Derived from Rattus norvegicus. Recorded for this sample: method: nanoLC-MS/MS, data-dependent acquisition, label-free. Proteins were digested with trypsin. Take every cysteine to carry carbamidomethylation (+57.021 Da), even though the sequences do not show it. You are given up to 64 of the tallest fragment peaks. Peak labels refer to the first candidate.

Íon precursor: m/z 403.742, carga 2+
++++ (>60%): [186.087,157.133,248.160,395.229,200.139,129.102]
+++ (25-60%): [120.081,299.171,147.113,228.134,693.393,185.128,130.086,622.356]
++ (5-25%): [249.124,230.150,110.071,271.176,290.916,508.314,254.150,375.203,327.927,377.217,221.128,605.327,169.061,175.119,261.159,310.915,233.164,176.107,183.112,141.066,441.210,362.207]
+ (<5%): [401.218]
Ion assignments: 147.113 is y1, 248.160 is y2, 395.229 is y3, 508.314 is y4, 622.356 is y5, 693.393 is y6, 185.128 is b2, 299.171 is b3, 129.102 is y1-H2O, 130.086 is y1-NH3, 230.150 is y2-H2O, 377.217 is y3-H2O, 605.327 is y5-NH3, 157.133 is a2, 271.176 is a3, 186.087 is int. AN, 200.139 is int. NI-CO, 221.128 is int. FT-CO, 228.134 is int. NI, 233.164 is int. IF-CO, 249.124 is int. FT, 261.159 is int. IF, 362.207 is int. IFT, 375.203 is int. NIF, 120.081 is F immonium
Candidates:
1) IANIFTK | 0.99
Elemental formula: C38H63N9O10 | Monoisotopic mass: 805.4698 Da | Share of listed intensity explained: 89% | Backbone bonds with an ion: 6 of 6 | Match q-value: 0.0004 | Order taken from the database: none